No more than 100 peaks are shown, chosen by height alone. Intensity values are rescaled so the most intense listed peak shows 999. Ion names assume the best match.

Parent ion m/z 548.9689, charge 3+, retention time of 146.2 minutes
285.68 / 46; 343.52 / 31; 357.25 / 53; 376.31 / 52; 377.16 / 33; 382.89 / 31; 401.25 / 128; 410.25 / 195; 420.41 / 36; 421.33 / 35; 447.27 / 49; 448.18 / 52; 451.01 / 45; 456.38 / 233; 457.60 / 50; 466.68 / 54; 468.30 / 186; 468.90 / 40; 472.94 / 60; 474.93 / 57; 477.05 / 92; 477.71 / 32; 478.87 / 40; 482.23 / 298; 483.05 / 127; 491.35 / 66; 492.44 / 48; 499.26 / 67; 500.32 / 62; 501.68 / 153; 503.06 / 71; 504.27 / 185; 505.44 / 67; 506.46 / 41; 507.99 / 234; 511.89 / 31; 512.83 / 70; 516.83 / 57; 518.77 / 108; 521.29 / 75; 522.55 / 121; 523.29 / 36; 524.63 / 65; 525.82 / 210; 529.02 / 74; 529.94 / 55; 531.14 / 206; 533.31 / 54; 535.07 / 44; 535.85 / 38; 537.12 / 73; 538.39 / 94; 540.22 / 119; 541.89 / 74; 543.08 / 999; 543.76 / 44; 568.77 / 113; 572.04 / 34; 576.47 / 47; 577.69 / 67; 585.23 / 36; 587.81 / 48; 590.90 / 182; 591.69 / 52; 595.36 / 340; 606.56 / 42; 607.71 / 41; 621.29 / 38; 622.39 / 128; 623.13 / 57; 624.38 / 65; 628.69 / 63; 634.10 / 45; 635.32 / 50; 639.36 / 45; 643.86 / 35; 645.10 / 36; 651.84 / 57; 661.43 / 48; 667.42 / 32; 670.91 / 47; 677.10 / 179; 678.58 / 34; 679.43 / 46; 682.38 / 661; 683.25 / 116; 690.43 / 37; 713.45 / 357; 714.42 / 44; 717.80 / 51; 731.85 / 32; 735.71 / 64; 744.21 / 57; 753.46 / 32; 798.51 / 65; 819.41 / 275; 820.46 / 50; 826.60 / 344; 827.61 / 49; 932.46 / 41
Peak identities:
y3	448.18
y4	595.36
y5	682.38
y6	819.41
y6++	410.25
y7	932.46
b2	456.38
b4	713.45
b5	826.60
b6++	482.23
b7++	525.82
y6-H2O++	401.25
p-H2O+++	543.08
y5 13C	683.25
b4 13C	714.42
y6 13C	820.46
b5 13C	827.61
Best candidate: [TMT6plex]-LLPC[Carbamidomethyl]LHSFC[Carbamidomethyl]LR - 0.99
Mods: a TMT 6/10/11-plex tag on the N-terminus, carbamidomethylation on C4 and carbamidomethylation on C9; Molecular formula: C71[13C]4H122N19[15N]O17S2; Calculated monoisotopic mass: 1643.8843 Da; Precursor error: +0.4 ppm; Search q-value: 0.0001; Protein: E3 ubiquitin-protein ligase TRIM33 (TRIM33, Q9UPN9); Location: 142-152; Species: Homo sapiens; Neutral mass: 1643.885 Da

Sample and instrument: Sample organism: Homo sapiens. Sample details: run type: fraction series; strain: Jurkat; material: cells; health: T-cell acute lymphoblastic leukemia cell line; time: 4 hours; tmt channels: vehicle (DMSO) x3, ALV1 1 µM, ALV2 1 µM; fraction: 8. The peptides result from digestion with trypsin. These are CID spectra acquired on Orbitrap Fusion Lumos. Fragments were measured at unit resolution, so match them within 0.5 m/z.